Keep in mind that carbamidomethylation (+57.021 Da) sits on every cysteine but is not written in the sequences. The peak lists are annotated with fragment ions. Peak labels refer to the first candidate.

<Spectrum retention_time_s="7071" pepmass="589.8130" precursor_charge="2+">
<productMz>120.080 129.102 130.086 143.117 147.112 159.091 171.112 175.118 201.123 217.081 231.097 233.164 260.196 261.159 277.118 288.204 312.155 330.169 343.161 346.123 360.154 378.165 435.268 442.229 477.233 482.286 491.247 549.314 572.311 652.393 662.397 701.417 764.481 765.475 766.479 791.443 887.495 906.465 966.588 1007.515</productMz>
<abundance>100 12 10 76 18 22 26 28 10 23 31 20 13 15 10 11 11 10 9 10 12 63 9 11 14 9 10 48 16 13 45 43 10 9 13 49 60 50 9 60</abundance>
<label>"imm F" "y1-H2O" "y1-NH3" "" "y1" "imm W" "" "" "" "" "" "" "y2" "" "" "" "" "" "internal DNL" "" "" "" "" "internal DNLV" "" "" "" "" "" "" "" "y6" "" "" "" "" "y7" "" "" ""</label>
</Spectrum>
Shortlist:
  SGFWDNLVLK - 90%
Chemical formula: C56H83N13O15
Calculated monoisotopic mass: 1177.6132 Da
Precursor mass error: -1.5 ppm
Backbone bonds with an ion: 4 of 9
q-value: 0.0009
Organism: Homo sapiens
Precursor neutral mass: 1177.611 Da
Stretches of unproven order: S1-F3, D5-V8

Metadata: Origin (species): Homo sapiens. The sample: material: retinal pigment epithelium, organelle-enriched fraction; clinical group: no AMD (Minnesota Grading System stage 1). The sample was digested using trypsin. What were the spectra measured on? Orbitrap Fusion Lumos.